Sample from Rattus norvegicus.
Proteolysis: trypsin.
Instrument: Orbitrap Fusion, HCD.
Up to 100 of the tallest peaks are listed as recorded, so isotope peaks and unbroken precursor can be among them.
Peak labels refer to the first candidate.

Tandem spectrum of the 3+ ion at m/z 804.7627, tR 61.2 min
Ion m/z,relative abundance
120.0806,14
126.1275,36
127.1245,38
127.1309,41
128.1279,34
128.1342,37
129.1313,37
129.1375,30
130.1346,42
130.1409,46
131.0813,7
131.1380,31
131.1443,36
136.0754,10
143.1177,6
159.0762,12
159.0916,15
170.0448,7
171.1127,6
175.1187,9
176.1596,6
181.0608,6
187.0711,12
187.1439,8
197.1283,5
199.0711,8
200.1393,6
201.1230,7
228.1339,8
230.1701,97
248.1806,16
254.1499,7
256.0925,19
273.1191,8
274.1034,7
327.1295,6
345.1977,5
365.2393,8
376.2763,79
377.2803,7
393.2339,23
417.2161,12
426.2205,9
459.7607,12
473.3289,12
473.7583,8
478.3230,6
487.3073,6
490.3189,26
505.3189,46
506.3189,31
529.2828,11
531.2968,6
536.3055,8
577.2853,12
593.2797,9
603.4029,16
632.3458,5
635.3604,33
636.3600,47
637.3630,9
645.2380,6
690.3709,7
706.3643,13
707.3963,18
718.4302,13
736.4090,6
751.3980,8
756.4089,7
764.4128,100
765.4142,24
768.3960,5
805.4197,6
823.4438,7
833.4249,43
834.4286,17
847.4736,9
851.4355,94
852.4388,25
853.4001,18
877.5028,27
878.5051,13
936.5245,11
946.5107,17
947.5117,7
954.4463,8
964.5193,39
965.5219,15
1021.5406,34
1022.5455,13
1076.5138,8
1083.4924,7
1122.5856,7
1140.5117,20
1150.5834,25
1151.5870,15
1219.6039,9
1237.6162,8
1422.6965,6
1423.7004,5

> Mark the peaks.
126.1275 reporter ion
127.1245 reporter ion
127.1309 reporter ion
128.1279 reporter ion
128.1342 reporter ion
129.1313 reporter ion
129.1375 reporter ion
130.1346 reporter ion
130.1409 reporter ion
131.0813 int. SA-28
131.1380 reporter ion
131.1443 reporter ion
136.0754 imm Y
143.1177 int. IG-28
159.0762 int. SA
171.1127 int. IG
187.0711 int. GE
200.1393 int. NL-28
201.1230 int. SI
228.1339 int. NL
230.1701 intact tag
256.0925 int. GES-18
273.1191 int. SAN
274.1034 int. GES
345.1977 y4-18^2+
365.2393 a1
376.2763 y1
377.2803 y1 isotope
393.2339 b1
478.3230 a2
487.3073 y2-18
505.3189 y2
506.3189 y2 isotope
635.3604 b3
636.3600 y3
637.3630 y3 isotope
690.3709 y4-17
707.3963 y4
823.4438 a5
833.4249 b5-18
834.4286 b5-18 isotope
851.4355 b5
852.4388 b5 isotope
877.5028 y6
878.5051 y6 isotope
936.5245 a6
946.5107 b6-18
947.5117 b6-18 isotope
964.5193 b6
965.5219 b6 isotope
1021.5406 b7
1022.5455 b7 isotope
1122.5856 a8
1150.5834 b8
1151.5870 b8 isotope
1219.6039 b9-18
1237.6162 b9
1422.6965 b11
1423.7004 b11 isotope

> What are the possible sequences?
(+229.16)-YIEESIGESANLLGAMEK(+229.16)
Certainty: very strong
Alternatives: -

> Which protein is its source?
Vesicular glutamate transporter 2 (Slc17a6, Q9JI12), residues 281 to 298.